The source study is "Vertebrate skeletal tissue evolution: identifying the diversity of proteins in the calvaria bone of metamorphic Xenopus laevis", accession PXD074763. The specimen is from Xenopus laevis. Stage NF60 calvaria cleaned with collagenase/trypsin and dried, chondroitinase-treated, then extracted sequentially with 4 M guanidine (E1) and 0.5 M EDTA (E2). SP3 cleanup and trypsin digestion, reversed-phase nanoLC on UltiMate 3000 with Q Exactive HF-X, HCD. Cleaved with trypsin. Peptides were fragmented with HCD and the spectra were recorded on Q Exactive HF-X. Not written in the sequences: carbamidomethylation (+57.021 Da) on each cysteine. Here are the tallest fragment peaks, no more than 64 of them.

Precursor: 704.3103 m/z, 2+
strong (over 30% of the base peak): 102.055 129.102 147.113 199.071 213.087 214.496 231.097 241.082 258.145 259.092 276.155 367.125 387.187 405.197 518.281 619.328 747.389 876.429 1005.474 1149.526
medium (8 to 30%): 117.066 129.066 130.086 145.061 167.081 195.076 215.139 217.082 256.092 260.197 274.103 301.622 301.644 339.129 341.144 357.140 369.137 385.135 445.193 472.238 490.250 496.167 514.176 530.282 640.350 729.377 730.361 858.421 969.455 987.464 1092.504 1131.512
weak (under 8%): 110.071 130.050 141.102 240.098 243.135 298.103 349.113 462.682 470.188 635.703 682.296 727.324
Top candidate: EEGSEEQTLEEK
Match confidence: firm
Modified residues: none | Monoisotopic mass: 1406.6049 Da | Error: +0.8 ppm | Cleavages seen: 10 of 11 | Source protein: LOC100158340 protein (lsp1.S, Q08B62) | Residues: 10-21 | Organism: Xenopus laevis | Measured neutral mass: 1406.606 Da | Residues whose order the peaks leave open: none
Annotated peaks: y1 147.113, y2 276.155, y3 405.197, y4 518.281, y5 619.328, y6 747.389, y7 876.429, y8 1005.474, y9 1092.504, y10 1149.526, b2 259.092, y1-H2O 129.102, y1-NH3 130.086, y2-H2O 258.145, y3-H2O 387.187, y6-H2O 729.377, y6-NH3 730.361, y7-H2O 858.421, y8-H2O 987.464, y10-H2O 1131.512, b2-H2O 241.082, b3-H2O 298.103, b4-H2O 385.135, b5-H2O 514.176, a1 102.055, a2 231.097, internal GS-CO 117.066, internal GS 145.061, internal SE-H2O 199.071, internal TL 215.139, internal SE 217.082, internal LE 243.135, internal EGS-H2O 256.092, internal EGS 274.103, internal EQTL 472.238